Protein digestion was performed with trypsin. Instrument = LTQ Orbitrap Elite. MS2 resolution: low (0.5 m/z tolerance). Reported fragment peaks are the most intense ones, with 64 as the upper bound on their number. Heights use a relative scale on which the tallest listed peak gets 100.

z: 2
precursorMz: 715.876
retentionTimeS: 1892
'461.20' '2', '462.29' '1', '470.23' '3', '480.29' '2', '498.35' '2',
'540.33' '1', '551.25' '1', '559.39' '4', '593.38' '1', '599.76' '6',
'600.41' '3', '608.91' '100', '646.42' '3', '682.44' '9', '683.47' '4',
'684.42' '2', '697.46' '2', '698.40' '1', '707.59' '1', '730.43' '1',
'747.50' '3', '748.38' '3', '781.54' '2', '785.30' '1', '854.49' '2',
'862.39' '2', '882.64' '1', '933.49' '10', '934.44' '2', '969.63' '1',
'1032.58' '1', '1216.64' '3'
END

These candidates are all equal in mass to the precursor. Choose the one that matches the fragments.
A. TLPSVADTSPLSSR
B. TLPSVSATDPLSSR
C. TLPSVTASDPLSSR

Answer: A
Series b and y, matched ions: 13 for A, 8 for B and 9 for C.

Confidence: 99%
Identified fragments: 559.39 (y(5)); 646.42 (y(6)); 747.50 (y(7)); 862.39 (y(8)); 933.49 (y(9)); 1216.64 (y(12)); 608.91 (y(12)^2); 599.76 (y(12)-H2O^2); 854.49 (b(9)-H2O); 470.23 (a(5)); 934.44 (y(9) 13C)